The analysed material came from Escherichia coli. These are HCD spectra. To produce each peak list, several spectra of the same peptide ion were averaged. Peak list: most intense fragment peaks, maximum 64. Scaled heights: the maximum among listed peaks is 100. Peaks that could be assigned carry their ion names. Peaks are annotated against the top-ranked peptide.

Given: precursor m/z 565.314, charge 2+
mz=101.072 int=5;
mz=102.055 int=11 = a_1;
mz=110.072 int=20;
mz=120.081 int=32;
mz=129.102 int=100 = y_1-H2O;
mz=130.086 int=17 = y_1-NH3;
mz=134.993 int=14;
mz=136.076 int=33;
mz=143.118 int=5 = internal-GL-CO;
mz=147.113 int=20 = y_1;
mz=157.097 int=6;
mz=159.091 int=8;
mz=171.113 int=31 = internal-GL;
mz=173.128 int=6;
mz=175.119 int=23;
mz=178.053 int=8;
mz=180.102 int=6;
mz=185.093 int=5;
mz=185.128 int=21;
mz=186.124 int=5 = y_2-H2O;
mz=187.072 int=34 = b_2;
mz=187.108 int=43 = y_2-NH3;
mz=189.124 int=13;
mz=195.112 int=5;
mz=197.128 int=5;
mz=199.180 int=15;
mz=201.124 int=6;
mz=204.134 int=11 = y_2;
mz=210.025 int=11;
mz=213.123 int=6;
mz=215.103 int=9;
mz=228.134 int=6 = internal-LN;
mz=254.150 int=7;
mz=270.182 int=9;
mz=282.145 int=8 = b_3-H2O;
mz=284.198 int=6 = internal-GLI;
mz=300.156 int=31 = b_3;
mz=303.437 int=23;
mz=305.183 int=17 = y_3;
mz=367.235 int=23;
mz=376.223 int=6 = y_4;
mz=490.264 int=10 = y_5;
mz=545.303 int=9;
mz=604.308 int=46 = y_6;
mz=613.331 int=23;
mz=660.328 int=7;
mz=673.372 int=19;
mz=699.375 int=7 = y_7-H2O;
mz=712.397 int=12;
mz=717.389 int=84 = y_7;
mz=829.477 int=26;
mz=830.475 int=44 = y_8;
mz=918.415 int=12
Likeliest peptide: EGLILNNATGK (confident, 99%)
Modified residues: none
Chemical formula: C48H84N14O17
Monoisotopic mass: 1128.6139 Da
Bonds covered: 9 of 10
Order not fixed by the main ion series: E1-G2